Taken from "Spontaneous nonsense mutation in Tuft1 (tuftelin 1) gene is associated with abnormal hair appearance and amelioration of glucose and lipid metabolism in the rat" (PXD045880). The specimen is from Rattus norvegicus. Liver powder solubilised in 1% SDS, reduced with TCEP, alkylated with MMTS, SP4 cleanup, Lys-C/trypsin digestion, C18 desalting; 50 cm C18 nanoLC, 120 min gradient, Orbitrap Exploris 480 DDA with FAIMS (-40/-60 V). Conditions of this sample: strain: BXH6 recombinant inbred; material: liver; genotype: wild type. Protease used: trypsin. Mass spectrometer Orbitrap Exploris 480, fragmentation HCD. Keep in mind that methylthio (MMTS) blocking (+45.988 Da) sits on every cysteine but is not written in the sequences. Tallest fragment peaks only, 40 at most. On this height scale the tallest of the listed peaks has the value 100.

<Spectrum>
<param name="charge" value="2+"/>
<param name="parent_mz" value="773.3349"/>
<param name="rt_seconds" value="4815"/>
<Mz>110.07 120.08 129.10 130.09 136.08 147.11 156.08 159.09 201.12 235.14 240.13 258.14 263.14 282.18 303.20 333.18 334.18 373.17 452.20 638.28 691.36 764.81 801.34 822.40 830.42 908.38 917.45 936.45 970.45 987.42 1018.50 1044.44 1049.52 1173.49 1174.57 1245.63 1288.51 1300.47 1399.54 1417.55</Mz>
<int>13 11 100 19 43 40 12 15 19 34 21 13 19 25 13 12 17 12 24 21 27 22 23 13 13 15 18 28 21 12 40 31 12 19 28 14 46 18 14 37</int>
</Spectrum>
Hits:
* KEDEGWYWCGVK (confidence 99%)
Mods: only the fixed ones | Calculated mass: 1544.6428 Da | Precursor mass error: +8.0 ppm | Share of listed intensity explained: 60% | Backbone bonds with an ion: 11 of 11 | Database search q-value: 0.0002 | Order not shown by the fragments: none
Ion assignments: 129.10 y1-H2O, 1288.51 y10, 136.08 imm Y, 147.11 y1, 1417.55 y11, 1044.44 y8, 452.20 y4, 801.34 y6, 764.81 p-NH3++, 638.28 y5, 240.13 b2-H2O, 1173.49 y9, 130.09 y1-NH3, 1300.47 b10, 908.38 b7, 159.09 imm W, 1399.54 b11, 303.20 y3, 258.14 b2, 987.42 y7, 373.17 b3